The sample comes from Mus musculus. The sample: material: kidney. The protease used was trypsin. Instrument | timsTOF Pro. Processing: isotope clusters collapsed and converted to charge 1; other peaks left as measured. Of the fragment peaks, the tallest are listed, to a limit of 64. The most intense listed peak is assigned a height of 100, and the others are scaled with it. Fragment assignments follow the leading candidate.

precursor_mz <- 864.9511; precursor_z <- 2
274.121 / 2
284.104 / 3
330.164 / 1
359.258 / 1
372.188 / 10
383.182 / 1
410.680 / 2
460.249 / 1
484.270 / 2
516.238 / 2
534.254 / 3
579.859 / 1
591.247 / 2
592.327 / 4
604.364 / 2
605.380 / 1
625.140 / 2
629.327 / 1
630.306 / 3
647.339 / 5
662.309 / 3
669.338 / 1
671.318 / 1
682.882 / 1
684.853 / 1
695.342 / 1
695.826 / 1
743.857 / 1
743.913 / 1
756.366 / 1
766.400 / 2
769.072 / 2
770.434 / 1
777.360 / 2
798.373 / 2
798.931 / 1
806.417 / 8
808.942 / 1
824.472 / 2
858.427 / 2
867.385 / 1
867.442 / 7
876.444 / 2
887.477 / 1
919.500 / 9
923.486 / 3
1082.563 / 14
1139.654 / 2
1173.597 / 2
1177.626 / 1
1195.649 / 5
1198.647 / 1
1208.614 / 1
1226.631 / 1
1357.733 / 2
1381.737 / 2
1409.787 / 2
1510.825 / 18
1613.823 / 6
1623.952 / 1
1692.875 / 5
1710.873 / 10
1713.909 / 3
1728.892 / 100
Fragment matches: nothing assigned
Peptide: no reliable match
Precursor neutral mass: 1727.888 Da